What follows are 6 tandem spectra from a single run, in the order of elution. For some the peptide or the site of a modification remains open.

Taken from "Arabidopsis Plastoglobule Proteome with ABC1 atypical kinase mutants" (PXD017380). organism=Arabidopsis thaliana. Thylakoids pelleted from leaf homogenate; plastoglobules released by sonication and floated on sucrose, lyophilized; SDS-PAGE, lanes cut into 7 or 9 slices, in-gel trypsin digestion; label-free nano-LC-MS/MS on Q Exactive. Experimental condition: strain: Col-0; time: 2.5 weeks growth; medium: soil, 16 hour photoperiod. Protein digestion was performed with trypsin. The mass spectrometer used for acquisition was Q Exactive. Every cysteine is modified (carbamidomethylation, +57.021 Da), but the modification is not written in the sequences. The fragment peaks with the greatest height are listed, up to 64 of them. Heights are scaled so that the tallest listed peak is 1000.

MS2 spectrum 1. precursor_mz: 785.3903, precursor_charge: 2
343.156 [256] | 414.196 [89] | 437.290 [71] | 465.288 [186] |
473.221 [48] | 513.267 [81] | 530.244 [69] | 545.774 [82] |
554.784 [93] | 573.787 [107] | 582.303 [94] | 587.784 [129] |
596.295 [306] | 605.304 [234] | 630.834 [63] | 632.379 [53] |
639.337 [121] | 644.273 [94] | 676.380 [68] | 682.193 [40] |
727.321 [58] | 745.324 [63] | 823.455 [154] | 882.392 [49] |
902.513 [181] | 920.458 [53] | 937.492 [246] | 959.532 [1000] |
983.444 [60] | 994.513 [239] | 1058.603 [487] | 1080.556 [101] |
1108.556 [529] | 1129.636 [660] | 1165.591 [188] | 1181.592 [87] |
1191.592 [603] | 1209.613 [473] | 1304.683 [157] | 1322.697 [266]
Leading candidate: unknown
Measured neutral mass: 1568.766 Da

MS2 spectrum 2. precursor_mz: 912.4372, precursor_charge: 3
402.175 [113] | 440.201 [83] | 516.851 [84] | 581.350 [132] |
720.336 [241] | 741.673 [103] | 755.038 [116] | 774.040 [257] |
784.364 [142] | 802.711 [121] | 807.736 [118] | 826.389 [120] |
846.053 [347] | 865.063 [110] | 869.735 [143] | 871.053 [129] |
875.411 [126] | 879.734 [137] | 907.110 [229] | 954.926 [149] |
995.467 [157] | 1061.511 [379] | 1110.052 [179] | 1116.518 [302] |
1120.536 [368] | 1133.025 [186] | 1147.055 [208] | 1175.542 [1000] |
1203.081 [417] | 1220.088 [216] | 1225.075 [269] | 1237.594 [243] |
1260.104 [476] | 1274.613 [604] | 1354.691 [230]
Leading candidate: unknown
Measured neutral mass: 2734.290 Da

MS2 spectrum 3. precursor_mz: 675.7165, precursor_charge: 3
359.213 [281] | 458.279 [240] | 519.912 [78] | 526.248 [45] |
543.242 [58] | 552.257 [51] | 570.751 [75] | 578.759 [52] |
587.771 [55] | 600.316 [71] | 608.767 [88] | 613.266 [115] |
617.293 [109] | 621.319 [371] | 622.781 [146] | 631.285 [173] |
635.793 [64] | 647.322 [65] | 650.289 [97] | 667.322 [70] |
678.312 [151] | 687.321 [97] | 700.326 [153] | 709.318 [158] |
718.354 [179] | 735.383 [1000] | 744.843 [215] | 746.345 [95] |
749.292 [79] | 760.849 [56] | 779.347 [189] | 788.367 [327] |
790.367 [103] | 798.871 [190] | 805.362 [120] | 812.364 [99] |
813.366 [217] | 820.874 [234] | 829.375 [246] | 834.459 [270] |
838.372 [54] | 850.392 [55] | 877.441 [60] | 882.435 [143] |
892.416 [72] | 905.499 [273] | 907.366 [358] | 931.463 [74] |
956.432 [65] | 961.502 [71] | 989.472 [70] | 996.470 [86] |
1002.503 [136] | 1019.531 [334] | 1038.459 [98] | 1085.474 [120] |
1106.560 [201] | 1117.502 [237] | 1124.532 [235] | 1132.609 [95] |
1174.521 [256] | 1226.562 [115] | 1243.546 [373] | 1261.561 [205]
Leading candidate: none found
Measured neutral mass: 2024.128 Da

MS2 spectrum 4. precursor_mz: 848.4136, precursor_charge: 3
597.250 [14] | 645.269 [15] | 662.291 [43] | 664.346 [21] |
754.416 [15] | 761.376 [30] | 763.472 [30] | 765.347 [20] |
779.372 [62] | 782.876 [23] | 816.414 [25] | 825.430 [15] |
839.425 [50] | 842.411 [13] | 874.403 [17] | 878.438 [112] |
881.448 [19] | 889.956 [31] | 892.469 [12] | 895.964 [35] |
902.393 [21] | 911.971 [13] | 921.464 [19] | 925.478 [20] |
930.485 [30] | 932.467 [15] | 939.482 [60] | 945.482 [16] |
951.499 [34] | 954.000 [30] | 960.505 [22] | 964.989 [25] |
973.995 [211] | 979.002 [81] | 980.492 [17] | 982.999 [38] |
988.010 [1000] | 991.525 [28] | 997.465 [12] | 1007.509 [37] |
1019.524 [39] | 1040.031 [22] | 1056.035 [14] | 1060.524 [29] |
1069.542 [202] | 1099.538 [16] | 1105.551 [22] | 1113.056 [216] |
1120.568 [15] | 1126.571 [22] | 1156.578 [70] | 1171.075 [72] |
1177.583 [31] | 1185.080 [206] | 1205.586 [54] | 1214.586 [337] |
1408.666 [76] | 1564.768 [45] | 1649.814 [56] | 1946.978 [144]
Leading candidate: unknown
Measured neutral mass: 2542.219 Da

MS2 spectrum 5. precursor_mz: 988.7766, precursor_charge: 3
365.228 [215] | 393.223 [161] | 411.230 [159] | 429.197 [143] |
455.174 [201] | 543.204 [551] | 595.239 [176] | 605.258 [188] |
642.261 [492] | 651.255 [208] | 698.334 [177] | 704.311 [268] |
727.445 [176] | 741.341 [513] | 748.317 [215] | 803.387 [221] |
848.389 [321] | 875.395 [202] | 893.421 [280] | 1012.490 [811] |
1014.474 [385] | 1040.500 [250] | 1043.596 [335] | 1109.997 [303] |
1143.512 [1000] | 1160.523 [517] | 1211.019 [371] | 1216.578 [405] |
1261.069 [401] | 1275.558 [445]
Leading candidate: unidentified
Measured neutral mass: 2963.308 Da

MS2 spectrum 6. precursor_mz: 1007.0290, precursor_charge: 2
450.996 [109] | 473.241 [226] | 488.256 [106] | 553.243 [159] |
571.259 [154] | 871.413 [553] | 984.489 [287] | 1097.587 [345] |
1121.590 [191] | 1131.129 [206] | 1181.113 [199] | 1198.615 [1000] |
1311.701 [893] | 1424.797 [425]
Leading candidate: VYFPKWYLTGERNSPR - about even
Measured neutral mass: 2012.043 Da
Matched peaks:
450.996 [109] [n/a] | 473.241 [226] [y4+] | 488.256 [106] [n/a] | 553.243 [159] [n/a] |
571.259 [154] [n/a] | 871.413 [553] [n/a] | 984.489 [287] [b7+] | 1097.587 [345] [b8+] |
1121.590 [191] [n/a] | 1131.129 [206] [n/a] | 1181.113 [199] [n/a] | 1198.615 [1000] [b9+] |
1311.701 [893] [n/a] | 1424.797 [425] [n/a]